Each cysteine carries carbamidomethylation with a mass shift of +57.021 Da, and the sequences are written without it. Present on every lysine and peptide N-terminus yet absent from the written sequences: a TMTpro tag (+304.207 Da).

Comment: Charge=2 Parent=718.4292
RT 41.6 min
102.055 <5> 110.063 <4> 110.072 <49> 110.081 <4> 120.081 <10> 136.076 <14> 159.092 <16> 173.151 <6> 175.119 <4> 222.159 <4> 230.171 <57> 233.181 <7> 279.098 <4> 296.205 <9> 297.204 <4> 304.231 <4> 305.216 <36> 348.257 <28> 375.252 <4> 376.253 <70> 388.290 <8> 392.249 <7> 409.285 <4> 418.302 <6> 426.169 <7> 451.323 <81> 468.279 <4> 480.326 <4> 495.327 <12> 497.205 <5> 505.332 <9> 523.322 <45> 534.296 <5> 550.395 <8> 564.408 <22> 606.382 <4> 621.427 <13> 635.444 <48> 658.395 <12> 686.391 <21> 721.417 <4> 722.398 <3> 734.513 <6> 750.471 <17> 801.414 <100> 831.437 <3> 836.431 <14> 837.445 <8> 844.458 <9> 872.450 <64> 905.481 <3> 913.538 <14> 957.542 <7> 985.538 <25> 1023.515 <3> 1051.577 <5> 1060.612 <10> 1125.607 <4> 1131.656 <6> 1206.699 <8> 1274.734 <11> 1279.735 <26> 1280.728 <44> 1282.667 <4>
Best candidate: AFYDAIK [99%]
Modified residues: only the fixed ones | Chemical formula: C56[13C]14H108N10[15N]4O17 | Monoisotopic mass: 1434.8368 Da | Cleavages seen: 6 of 6 | Protein match: Gamma-aminobutyric acid type B receptor subunit 2 (Gabbr2, Q80T41) | Position in protein: 115-121
Fragment annotation:
120.081,immonium F
136.076,immonium Y
279.098,internal YD
305.216,tag ion
348.257,a1
376.253,b1
426.169,internal FYD
451.323,y1
495.327,a2
497.205,internal FYDA
523.322,b2
564.408,y2
635.444,y3
658.395,a3
686.391,b3
750.471,y4
801.414,b4
844.458,a5
872.450,b5
913.538,y5
957.542,a6
985.538,b6
1060.612,y6

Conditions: The sample was sourced from Mus musculus. Recorded for this sample: material: medial prefrontal cortex. The proteins had been digested by trypsin. Instrument | Orbitrap Fusion Lumos.